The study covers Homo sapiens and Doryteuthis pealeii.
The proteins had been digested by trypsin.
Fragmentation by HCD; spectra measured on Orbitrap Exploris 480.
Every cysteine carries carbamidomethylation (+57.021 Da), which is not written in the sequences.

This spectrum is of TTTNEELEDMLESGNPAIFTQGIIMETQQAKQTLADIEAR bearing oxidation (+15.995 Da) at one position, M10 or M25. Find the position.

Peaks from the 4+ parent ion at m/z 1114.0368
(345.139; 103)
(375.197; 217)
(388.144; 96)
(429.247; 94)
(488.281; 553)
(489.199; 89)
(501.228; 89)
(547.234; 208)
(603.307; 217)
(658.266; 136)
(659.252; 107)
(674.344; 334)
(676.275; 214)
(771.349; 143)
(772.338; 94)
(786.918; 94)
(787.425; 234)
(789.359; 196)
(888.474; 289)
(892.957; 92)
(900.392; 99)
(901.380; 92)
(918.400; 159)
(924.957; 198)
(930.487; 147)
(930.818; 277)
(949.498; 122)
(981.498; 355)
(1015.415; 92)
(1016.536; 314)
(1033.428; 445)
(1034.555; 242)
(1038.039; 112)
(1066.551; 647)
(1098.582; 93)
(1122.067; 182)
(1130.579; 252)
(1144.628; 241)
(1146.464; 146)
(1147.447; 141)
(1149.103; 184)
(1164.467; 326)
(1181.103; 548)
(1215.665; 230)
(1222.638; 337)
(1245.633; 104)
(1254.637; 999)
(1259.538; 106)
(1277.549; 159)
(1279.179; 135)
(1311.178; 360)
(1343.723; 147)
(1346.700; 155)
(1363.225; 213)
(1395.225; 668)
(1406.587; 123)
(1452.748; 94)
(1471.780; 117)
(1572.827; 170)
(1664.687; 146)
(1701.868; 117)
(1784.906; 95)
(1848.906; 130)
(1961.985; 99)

Agreement with y19^2 at 1066.551, y22^2 at 1254.637 and y25^2 at 1395.225 is found for M25 but not for M10. So it is M25: TTTNEELEDMLESGNPAIFTQGIIM(ox)ETQQAKQTLADIEAR.

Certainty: confident
What each peak is: 1254.637 (y22^2) | 1395.225 (y25^2) | 1066.551 (y19^2) | 488.281 (y4) | 1181.103 (y21^2) | 1033.428 (b9) | 1311.178 (y23^2) | 981.498 (y17^2) | 1222.638 (y22-CH4SO^2) | 674.344 (y6) | 1164.467 (b10) | 1016.536 (y9) | 888.474 (y8) | 930.818 (y25^3 iso1) | 1130.579 (y20^2) | 1034.555 (y19-CH4SO^2) | 1144.628 (y10) | 787.425 (y7) | 1215.665 (y11) | 375.197 (y3) | 603.307 (y5) | 676.275 (b6) | 1363.225 (y25-CH4SO^2) | 547.234 (b5) | 924.957 (y16^2) | 789.359 (b7) | 1149.103 (y21-CH4SO^2) | 1122.067 (y20-NH3^2) | 1572.827 (y14) | 918.400 (b8) | 1277.549 (b11) | 1346.700 (y24^2) | 1343.723 (y12) | 930.487 (y25^3) | 1664.687 (b15) | 1146.464 (b10-H2O) | 771.349 (b7-H2O) | 1147.447 (b10-NH3) | 658.266 (b6-H2O) | 1279.179 (y23-CH4SO^2) | 1848.906 (y16) | 1406.587 (b12) | 949.498 (y17-CH4SO^2) | 1701.868 (y15) | 1471.780 (y13) | 1038.039 (y18^2) | 659.252 (b6-NH3) | 1259.538 (b11-H2O) | 1245.633 (y22-H2O^2) | 345.139 (TNE internal) | 1961.985 (y17) | 900.392 (b8-H2O) | 388.144 (ESGN internal) | 1784.906 (y16-CH4SO) | 786.918 (y14^2) | 772.338 (b7-NH3) | 429.247 (PAIF internal) | 1098.582 (y20-CH4SO^2) | 901.380 (b8-NH3) | 892.957 (y16-CH4SO^2) | 1015.415 (b9-H2O) | 489.199 (LEDM internal)